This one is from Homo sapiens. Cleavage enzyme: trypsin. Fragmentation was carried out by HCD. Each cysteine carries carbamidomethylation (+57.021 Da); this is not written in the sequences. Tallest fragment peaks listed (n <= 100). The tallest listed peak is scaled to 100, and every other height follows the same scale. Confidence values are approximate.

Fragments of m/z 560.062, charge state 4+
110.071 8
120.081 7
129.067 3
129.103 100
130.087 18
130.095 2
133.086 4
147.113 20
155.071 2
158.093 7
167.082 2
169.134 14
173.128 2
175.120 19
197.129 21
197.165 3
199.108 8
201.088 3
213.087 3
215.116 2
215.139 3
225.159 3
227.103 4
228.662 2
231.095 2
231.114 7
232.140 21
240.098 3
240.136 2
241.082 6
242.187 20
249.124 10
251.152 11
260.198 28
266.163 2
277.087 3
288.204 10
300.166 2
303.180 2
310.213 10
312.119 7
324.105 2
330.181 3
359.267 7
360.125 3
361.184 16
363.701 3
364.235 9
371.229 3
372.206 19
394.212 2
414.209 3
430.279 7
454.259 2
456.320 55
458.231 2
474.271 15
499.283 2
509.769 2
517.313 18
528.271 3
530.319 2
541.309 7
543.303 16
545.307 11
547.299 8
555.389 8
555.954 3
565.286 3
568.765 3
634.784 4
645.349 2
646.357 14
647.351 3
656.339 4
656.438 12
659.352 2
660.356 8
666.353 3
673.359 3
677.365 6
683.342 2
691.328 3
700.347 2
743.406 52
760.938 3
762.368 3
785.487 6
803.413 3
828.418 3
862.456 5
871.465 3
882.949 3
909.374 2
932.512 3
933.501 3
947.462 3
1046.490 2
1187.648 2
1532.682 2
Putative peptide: LKEEAEQHKIVM[Oxidation]ETVPVLK
Conf.: confident
Modified residues: oxidation on M12
Chemical formula: C99H169N25O31S
Calculated monoisotopic mass: 2236.2137 Da
Matched intensity: 39%
Order taken from the database: L1-K2, E4-E6, H8-V11
Annotation:
- y1-18, 129.103
- y4, 456.320
- y2, 260.198
- y1, 147.113
- b2, 242.187
- y1-17, 130.087
- y6, 656.438
- int PVL, 310.213
- y5, 555.389
- Imm-H, 110.071
- y3, 359.267
- y7, 785.487
- y8, 932.512
- b3, 371.229
- y13-17(2+), 760.938
- b2-17, 225.159
- b15-17(2+), 882.949
- b8-18, 947.462
- b7, 828.418
- b6, 700.347
- y4(2+), 228.662